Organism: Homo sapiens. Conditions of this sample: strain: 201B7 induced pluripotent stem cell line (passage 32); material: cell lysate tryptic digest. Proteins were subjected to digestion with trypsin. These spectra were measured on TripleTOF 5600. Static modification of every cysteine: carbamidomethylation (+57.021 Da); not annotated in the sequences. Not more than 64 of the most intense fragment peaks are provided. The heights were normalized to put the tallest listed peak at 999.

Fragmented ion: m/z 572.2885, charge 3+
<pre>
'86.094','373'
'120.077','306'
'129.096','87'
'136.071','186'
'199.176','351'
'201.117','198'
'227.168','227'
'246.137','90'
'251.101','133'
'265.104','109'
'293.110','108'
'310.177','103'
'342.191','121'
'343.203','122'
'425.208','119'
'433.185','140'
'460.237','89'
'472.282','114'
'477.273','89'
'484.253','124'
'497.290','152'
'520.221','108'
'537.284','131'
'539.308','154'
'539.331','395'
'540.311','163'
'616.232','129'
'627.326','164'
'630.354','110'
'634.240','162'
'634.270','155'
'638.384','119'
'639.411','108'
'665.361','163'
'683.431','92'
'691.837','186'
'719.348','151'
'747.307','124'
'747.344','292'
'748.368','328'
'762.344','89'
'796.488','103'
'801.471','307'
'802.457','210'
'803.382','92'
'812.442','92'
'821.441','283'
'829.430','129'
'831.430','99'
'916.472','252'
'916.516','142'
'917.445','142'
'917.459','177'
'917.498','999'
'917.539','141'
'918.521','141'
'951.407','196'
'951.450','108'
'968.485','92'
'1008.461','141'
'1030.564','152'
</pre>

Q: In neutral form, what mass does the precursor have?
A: From (m/z − 1.00728) × 3 we get 1713.844 Da.

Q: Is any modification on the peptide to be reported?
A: Yes, modified as follows: cyclisation to pyroglutamate on the N-terminus.

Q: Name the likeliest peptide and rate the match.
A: [Gln->pyro-Glu]-QSPHSNLFGVQVQYK, probability 99%

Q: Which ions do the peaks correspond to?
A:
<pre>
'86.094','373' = L/I immonium
'120.077','306' = unknown
'129.096','87' = unknown
'136.071','186' = unknown
'199.176','351' = unknown
'201.117','198' = unknown
'227.168','227' = unknown
'246.137','90' = unknown
'251.101','133' = unknown
'265.104','109' = unknown
'293.110','108' = unknown
'310.177','103' = y2
'342.191','121' = unknown
'343.203','122' = unknown
'425.208','119' = unknown
'433.185','140' = b4
'460.237','89' = unknown
'472.282','114' = unknown
'477.273','89' = unknown
'484.253','124' = unknown
'497.290','152' = unknown
'520.221','108' = b5
'537.284','131' = unknown
'539.308','154' = unknown
'539.331','395' = unknown
'540.311','163' = unknown
'616.232','129' = unknown
'627.326','164' = unknown
'630.354','110' = unknown
'634.240','162' = unknown
'634.270','155' = b6
'638.384','119' = unknown
'639.411','108' = unknown
'665.361','163' = y5
'683.431','92' = unknown
'691.837','186' = unknown
'719.348','151' = a7
'747.307','124' = unknown
'747.344','292' = b7
'748.368','328' = unknown
'762.344','89' = unknown
'796.488','103' = unknown
'801.471','307' = unknown
'802.457','210' = unknown
'803.382','92' = unknown
'812.442','92' = unknown
'821.441','283' = y7
'829.430','129' = unknown
'831.430','99' = unknown
'916.472','252' = unknown
'916.516','142' = unknown
'917.445','142' = unknown
'917.459','177' = unknown
'917.498','999' = unknown
'917.539','141' = unknown
'918.521','141' = unknown
'951.407','196' = unknown
'951.450','108' = b9
'968.485','92' = unknown
'1008.461','141' = unknown
'1030.564','152' = unknown
</pre>

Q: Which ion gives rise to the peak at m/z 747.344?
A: The ion b7 gives the peak at m/z 747.344; it corresponds to the first 7 residues (QSPHSNL), charge 1+.

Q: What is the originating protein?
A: Origin recognition complex subunit 4 (ORC4, O43929), residues 31 to 45.